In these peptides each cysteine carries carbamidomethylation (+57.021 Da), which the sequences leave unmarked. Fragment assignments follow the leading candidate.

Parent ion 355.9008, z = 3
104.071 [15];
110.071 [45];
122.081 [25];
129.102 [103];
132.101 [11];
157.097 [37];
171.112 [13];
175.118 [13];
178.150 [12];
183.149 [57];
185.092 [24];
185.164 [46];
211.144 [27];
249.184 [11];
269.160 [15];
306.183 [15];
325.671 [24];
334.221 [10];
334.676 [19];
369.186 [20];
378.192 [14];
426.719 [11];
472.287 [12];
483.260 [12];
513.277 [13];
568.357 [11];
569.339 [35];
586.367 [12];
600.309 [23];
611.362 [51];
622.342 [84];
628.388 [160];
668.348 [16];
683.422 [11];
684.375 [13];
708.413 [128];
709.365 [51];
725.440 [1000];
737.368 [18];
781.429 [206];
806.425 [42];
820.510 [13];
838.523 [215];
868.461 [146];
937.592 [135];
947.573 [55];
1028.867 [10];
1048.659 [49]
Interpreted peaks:
y1 175.118
y5 628.388
y6 725.440
y7 838.523
y8 937.592
y5-NH3 611.362
y5-NH3^2+ 306.183
y6-NH3 708.413
y7-H2O 820.510
b2-NH3 211.144
Peptide: KVIPPIRSR
Confidence: 0.99
Mods: none
Elemental formula: C48H88N16O11
Calculated monoisotopic mass: 1064.6818 Da
Backbone bonds with an ion: 5 of 8
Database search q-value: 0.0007
Taxon: Homo sapiens
Observed mass: 1064.681 Da
Stretches of unproven order: P5-S8

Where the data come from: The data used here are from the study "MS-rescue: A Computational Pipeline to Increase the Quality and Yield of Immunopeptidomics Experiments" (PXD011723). The sample material stems from Homo sapiens. Detergent lysis, W6/32 anti-HLA class I immunoprecipitation, acid elution, reversed-phase prefractionation pooled into two fractions (odd/even), nano-UPLC-MS/MS on Orbitrap Fusion Lumos, unspecific cleavage, label-free. The workflow contained no protease digestion step. Tandem mass spectra were obtained on Orbitrap Fusion Lumos.